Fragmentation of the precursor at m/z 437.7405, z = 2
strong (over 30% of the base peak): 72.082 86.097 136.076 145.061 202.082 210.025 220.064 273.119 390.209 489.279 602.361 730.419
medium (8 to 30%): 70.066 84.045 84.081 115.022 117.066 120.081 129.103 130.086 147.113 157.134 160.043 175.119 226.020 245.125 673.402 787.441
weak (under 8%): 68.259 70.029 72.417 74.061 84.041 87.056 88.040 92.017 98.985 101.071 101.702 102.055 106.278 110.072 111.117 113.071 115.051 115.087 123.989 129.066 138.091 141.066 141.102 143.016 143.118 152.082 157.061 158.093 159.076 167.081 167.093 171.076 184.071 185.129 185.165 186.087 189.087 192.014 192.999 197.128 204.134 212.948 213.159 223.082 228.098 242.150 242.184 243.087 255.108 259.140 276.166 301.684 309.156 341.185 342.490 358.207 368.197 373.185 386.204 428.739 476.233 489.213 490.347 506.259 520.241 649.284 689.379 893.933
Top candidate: SGGAIVNTR
Conf.: 0.65
Other candidates: SGAGIVNTR, 0.10
Peaks accounted for for the first candidate: imm V at 72.082; imm T at 74.061; imm L/I at 86.097; imm N at 87.056; GA-CO internal at 101.071; GG internal at 115.051; a2 at 117.066; GA internal at 129.066; b2 at 145.061; AI-CO internal at 157.134; y1-NH3 at 158.093; y1 at 175.119; b3-H2O at 184.071; AI internal at 185.129; IV-CO internal at 185.165; GGA internal at 186.087; b3 at 202.082; IV internal at 213.159; GAI internal at 242.150; a4 at 245.125; b4-H2O at 255.108; y2-NH3 at 259.140; b4 at 273.119; y2 at 276.166; y5²⁺ at 301.684; a5 at 358.207; b5-H2O at 368.197; y3-NH3 at 373.185; b5 at 386.204; y3 at 390.209; precursor-H2O²⁺ at 428.739; y4 at 489.279; y5 at 602.361; y6 at 673.402; y7 at 730.419; y8 at 787.441

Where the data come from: The sample was prepared from Flavobacterium johnsoniae. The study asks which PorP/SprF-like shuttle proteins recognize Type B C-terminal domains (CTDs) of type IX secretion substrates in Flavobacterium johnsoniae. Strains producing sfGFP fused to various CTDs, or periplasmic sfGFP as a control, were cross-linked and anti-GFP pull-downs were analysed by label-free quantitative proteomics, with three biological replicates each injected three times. Recorded for this sample: strain: CJ1827 (streptomycin-resistant derivative of ATCC 17061); material: cell lysate; medium: Casitone Yeast Extract (CYE); extract: anti-GFP co-immunoprecipitation after DSSO cross-linking. Digest: trypsin. Source instrument: Q Exactive Plus. Charge deconvolution was applied to those fragments whose charge was readable.